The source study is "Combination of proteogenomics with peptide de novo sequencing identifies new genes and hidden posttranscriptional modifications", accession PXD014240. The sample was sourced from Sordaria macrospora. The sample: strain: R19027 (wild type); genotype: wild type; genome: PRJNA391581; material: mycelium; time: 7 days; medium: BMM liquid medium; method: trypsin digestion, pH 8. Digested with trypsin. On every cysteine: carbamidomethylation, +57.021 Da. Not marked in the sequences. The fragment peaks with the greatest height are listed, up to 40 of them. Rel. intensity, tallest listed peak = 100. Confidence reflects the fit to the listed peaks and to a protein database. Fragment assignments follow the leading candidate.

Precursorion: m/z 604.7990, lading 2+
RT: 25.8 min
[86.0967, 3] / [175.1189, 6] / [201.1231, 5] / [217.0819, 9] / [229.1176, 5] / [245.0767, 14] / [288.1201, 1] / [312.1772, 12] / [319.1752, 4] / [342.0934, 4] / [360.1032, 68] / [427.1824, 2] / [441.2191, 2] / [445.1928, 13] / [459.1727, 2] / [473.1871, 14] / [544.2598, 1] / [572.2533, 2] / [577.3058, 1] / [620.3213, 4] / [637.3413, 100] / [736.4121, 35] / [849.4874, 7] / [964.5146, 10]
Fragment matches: 86.0967 imm L/I, 175.1189 y1, 201.1231 internal-DI-CO, 217.0819 a2, 229.1176 internal-DI, 245.0767 b2, 312.1772 y2, 319.1752 y5 2+, 342.0934 b3-H2O, 360.1032 b3, 441.2191 y3, 445.1928 a4, 473.1871 b4, 544.2598 a5, 572.2533 b5, 637.3413 y5, 736.4121 y6, 849.4874 y7, 964.5146 y8
Potential peptides:
- DEDIVPVEHR, confident
Calculated mass: 1207.5833 Da; Mass error: +0.1 ppm; Bond coverage: 7 of 9; Taxon: Sordaria macrospora; Observed mass: 1207.583 Da; Order taken from the database: D1-E2, P6-V7